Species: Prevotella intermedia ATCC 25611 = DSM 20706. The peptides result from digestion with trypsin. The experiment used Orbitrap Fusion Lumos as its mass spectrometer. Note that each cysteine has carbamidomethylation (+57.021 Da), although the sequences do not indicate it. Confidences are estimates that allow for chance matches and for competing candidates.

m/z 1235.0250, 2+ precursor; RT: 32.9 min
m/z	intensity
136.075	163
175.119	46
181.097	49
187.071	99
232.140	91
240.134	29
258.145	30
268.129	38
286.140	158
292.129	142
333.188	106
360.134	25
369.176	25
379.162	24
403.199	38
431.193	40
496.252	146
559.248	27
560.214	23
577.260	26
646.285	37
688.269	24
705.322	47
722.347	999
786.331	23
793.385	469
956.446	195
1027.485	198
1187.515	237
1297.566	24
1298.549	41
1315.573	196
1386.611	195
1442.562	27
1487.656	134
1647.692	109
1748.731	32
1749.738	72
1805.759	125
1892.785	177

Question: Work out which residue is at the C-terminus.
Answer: Residue: arginine (R).

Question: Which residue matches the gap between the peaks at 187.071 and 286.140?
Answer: A residue mass of 99.068, that of valine (V), matches the observed gap of 99.069.

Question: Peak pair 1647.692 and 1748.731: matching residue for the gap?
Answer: Gap of 101.039 observed, consistent with residue mass 101.048 for threonine (T).

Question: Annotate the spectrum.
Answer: 175.119 y1 +R; 232.140 y2 +G; 333.188 y3 +T; 496.252 y4 +Y; 722.347 y6 +PE; 793.385 y7 +A; 956.446 y8 +Y; 1027.485 y9 +A; 1187.515 y10 +C; 1315.573 y11 +Q; 1386.611 y12 +A; 1487.656 y13 +T; 1647.692 y14 +C; 1748.731 y15 +T; 1805.759 y16 +G; 1892.785 y17 +S; 187.071 b2 +EG; 286.140 b3 +V; 577.260 b5 +YQ; 1442.562 b13; 705.322 y6-NH3; 1297.566 y11-H2O; 1298.549 y11-NH3; 268.129 b3-H2O; 431.193 b4-H2O; 559.248 b5-H2O; 646.285 b6-H2O; 258.145 a3; 292.129 int. YQ; 360.134 int. AQC; 379.162 int. YQS; 403.199 int. AYAP; 136.075 imm Y

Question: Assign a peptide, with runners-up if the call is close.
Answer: EGVYQSGTCTAQCAYAPEYTGR, 0.99